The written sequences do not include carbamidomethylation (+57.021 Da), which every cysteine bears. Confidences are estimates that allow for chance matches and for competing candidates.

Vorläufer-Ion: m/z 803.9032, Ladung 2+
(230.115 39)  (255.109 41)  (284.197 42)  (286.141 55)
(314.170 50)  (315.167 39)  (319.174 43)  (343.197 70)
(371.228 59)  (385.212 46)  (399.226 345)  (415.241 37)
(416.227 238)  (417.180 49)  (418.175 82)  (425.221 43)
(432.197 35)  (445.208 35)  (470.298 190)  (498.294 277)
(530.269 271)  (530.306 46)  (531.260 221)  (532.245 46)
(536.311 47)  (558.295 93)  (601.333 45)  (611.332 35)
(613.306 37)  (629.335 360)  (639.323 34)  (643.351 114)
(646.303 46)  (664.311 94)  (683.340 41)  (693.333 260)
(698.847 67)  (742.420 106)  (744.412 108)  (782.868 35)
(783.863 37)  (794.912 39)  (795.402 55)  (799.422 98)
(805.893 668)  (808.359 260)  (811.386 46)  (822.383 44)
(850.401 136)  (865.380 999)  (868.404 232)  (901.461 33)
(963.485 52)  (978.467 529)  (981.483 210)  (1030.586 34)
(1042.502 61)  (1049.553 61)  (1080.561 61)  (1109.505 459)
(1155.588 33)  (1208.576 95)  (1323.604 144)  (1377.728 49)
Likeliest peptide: ALVDVMLGDYNPSGR [more likely than not, 65%]; ALVDVLMGDYNPSGR [less likely, 10%]
These differ by one swap of neighbours.
Peak identities (first sequence):
- b3, 284.197
- internal LGD, 286.141
- internal VDV, 314.170
- y3, 319.174
- a4, 371.228
- b4, 399.226
- y4, 416.227
- internal MLGD, 417.180
- a5, 470.298
- b5, 498.294
- y5, 530.269
- b6, 629.335
- y6, 693.333
- b7, 742.420
- y7, 808.359
- y8, 865.380
- y9, 978.467
- y10, 1109.505
- y11, 1208.576
- y12, 1323.604

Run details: Material from Adineta vaga was analysed. Recorded for this sample: material: whole animal soluble protein extract. Proteins were subjected to digestion with trypsin. MS instrument: timsTOF Pro.